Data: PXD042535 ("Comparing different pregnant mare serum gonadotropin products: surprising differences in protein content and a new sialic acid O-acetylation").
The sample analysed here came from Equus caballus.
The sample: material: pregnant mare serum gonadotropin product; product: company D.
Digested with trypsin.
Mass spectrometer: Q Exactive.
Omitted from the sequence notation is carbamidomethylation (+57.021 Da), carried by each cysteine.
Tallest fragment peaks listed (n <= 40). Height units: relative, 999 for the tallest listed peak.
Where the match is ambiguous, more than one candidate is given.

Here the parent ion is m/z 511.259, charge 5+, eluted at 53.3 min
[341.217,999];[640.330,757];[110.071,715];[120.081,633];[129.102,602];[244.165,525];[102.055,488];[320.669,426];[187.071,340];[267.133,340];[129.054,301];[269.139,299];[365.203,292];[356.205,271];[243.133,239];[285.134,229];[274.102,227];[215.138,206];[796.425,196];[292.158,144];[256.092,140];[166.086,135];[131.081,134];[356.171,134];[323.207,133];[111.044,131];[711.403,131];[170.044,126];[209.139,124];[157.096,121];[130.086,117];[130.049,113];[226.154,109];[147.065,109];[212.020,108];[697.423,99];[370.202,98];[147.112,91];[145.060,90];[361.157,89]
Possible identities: {"RHAFAGVGSGESASGEAFHVEKPPK": "90%"}
PTMs: none | Elemental formula: C112H170N34O35 | Share of listed intensity explained: 73% | Backbone bonds with an ion: 9 of 24 | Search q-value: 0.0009 | Precursor neutral mass: 2551.259 Da | Order not fixed by the main ion series: R1-A3, F4-A5, S9-H19, V20-K22
Fragment matches: imm E 102.055; imm H 110.071; imm F 120.081; y1-H2O 129.102; y1-NH3 130.086; GS internal 145.060; y1 147.112; GV internal 157.096; GE internal 187.071; y2-H2O 226.154; y2 244.165; SGE-H2O internal 256.092; SGE internal 274.102; FH internal 285.134; b5++ 292.158; b6++ 320.669; y3-H2O 323.207; y3 341.217; HAF internal 356.171; b3 365.203; b7++ 370.202; b6 640.330; y6 697.423; b8 796.425